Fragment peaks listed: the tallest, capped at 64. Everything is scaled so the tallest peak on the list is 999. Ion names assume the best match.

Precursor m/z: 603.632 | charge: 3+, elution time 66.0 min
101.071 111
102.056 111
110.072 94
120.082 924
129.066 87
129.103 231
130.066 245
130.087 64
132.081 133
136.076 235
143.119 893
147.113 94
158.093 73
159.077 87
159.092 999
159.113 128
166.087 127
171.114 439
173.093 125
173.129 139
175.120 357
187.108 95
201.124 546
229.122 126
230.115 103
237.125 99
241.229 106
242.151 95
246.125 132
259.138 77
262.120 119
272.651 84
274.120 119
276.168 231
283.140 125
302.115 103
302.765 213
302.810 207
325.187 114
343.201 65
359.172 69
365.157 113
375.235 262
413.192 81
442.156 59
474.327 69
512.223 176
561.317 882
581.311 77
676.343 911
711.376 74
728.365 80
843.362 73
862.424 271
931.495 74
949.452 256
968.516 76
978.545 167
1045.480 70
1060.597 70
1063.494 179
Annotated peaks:
101.07,Q immonium
120.08,F immonium
129.07,GA internal
143.12,a2
158.09,y1-NH3
159.09,W immonium
171.11,b2
173.09,AT internal
173.13,VT-CO internal
175.12,y1
201.12,VT internal
230.12,TQ internal
242.15,b3
246.13,SW-CO internal
259.14,y2-NH3
262.12,FN internal
272.65,y4-NH3²⁺
274.12,SW internal
276.17,y2
302.12,WD internal
325.19,b4-H2O
343.20,b4
375.24,y3
561.32,y4
581.31,b7-H2O
676.34,y5
862.42,y6
949.45,y7
1045.48,y8-H2O
1063.49,y8
Rank 1: AVATQGAFNSWDWVTR [confident, 99%]
Mods: none
Elemental formula: C82H117N23O24
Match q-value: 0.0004
Order not shown by the fragments: A1-V2, Q5-F8

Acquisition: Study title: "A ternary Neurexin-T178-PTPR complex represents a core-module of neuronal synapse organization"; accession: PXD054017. Species listed for the study: Mus musculus and Rattus norvegicus. Digestion of the proteins employed trypsin. The spectra were recorded with HCD fragmentation.